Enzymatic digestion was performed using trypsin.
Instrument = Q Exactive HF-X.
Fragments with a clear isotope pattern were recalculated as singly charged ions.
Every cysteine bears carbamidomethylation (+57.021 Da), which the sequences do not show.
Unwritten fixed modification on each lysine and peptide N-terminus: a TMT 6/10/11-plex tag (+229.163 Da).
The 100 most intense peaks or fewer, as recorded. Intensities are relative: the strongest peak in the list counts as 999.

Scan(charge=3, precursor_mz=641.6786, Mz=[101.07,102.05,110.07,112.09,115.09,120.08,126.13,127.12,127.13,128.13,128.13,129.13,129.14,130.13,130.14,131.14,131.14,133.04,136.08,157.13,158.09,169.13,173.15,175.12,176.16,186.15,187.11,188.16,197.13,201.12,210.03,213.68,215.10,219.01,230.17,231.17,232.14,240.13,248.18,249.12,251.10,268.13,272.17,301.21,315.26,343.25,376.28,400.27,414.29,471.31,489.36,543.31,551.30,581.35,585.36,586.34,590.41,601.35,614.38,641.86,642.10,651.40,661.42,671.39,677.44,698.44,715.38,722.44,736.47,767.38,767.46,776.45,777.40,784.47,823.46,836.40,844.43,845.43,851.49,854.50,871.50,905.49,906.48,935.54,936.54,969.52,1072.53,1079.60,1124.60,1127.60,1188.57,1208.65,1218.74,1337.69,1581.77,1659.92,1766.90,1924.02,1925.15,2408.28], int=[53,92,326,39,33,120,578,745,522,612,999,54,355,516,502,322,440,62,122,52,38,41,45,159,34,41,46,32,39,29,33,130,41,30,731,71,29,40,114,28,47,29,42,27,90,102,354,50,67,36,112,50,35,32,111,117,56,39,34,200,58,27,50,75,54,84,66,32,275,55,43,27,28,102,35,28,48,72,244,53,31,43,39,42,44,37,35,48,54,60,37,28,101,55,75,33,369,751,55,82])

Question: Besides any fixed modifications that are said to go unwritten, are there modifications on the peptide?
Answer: Negative.

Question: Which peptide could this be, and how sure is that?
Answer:
1) IGADEEIDDFKGR: very high

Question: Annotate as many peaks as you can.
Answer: y1 +R = 175.12, y2 +G = 232.14, y4 +FK = 736.47, y5 +D = 851.49, y7 +ID = 1079.60, y8 +E = 1208.65, y9 +E = 1337.69, b1 +I = 343.25, b2 +G = 400.27, b3 +A = 471.31, b4 +D = 586.34, b5 +E = 715.38, b6 +E = 844.43, b8 +ID = 1072.53, y1-NH3 = 158.09, a1 = 315.26, E immonium = 102.05, R-NH3 immonium = 112.09, F immonium = 120.08, intact tag = 230.17, reporter = 126.13, reporter = 127.12, reporter = 127.13, reporter = 128.13, reporter = 128.13, reporter = 129.13, reporter = 129.14, reporter = 130.13, reporter = 130.14, reporter = 131.14, reporter = 131.14, intact tag iso1 = 231.17

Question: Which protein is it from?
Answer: Peptidyl-prolyl cis-trans isomerase-like 4 (PPIL4, Q8WUA2), residues 191 to 203.

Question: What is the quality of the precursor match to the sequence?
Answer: The calculated m/z comes out at 641.6790, for an error of -0.6 ppm.